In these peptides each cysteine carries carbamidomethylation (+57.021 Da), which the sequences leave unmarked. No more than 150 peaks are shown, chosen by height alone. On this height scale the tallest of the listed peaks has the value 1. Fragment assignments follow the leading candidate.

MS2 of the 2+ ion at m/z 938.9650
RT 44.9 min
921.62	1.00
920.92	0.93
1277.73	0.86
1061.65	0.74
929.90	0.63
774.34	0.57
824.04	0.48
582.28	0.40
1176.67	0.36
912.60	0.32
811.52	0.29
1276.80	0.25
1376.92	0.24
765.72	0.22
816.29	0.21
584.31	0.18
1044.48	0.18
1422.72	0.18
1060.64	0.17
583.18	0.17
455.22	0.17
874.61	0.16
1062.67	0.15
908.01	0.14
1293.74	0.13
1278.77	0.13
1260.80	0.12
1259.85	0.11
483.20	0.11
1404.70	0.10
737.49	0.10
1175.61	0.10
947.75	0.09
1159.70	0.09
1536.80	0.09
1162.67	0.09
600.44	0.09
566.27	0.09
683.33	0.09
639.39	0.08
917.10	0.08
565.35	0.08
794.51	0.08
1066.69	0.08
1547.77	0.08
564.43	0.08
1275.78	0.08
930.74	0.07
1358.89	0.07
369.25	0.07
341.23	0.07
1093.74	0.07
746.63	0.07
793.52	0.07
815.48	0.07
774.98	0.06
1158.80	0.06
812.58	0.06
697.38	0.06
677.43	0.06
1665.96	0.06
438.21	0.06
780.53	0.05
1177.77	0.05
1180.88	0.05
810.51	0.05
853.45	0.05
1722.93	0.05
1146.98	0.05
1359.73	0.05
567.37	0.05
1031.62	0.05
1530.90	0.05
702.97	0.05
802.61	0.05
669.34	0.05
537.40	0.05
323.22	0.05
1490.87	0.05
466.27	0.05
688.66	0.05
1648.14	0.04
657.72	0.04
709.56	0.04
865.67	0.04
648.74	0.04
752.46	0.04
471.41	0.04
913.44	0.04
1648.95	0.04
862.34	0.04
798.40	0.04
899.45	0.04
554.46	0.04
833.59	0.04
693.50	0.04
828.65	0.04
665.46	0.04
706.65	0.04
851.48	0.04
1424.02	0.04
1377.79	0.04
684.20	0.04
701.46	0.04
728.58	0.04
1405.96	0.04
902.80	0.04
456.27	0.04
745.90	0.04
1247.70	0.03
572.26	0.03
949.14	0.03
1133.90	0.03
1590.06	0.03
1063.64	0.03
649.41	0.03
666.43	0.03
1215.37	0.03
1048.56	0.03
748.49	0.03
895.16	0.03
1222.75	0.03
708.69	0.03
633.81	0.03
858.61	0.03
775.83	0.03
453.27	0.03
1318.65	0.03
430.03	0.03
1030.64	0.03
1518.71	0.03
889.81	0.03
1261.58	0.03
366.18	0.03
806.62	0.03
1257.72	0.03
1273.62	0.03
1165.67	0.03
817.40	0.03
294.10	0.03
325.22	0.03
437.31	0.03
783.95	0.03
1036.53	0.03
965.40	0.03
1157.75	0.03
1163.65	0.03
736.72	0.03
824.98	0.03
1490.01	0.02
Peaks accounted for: y3 +EGK[Label:13C(6)15N(2)] = 341.23, y4 +N = 455.22, y5 +E = 584.31, y6 +L = 697.38, y7 +N = 811.52, y8 +K[Label:13C(6)15N(2)] = 947.75, y9 +N = 1061.65, y10 +D = 1176.67, y11 +T = 1277.73, y11(2+) = 639.39, y12 +V = 1376.92, y13 +N = 1490.87, y14 +G = 1547.77, y14(2+) = 774.34, y15(2+) +V = 824.04, y16(2+) +T = 874.61, b6 = 600.44, b7 +T = 701.46, b10 +DNK[Label:13C(6)15N(2)] = 1066.69, b12 +NL = 1293.74, b13 +E = 1422.72, b14 +N = 1536.80, b15 +E = 1665.96, b16 +G = 1722.93, y3-H2O = 323.22, y4-H2O = 437.31, y5-H2O = 566.27, y7-NH3 = 794.51, y10-NH3 = 1159.70, b4-H2O = 369.25, b5-H2O = 483.20, b6-H2O = 582.28, b7-H2O = 683.33, b8-H2O = 798.40, b10-H2O = 1048.56, b11-H2O = 1162.67, b12-H2O = 1275.78, b12-NH3 = 1276.80, b13-H2O = 1404.70, b14-H2O = 1518.71, precursor-H2O(2+) = 929.90, y4 M+1 = 456.27, b6-H2O M+1 = 583.18, b7-H2O M+1 = 684.20, y7 M+1 = 812.58, y9 M+1 = 1062.67, y10 M+1 = 1177.77, y11 M+1 = 1278.77, y12 M+1 = 1377.79
Rank 1: ETVGNVTDNK[Label:13C(6)15N(2)]NLENEGK[Label:13C(6)15N(2)]
Match confidence: 99%
Mods: a heavy SILAC label on K10 and a heavy SILAC label on K17
Elemental formula: C63[13C]12H125N19[15N]4O32
Precursor error: +0.5 ppm
Bonds covered: 16 of 16
Protein's organism: Staphylococcus aureus
Precursor neutral mass: 1875.915 Da

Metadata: Biological source: Staphylococcus aureus subsp. aureus str. Newman. Digestion enzyme: trypsin. These are CID spectra. Low-resolution MS/MS; allow 0.5 m/z on fragment masses.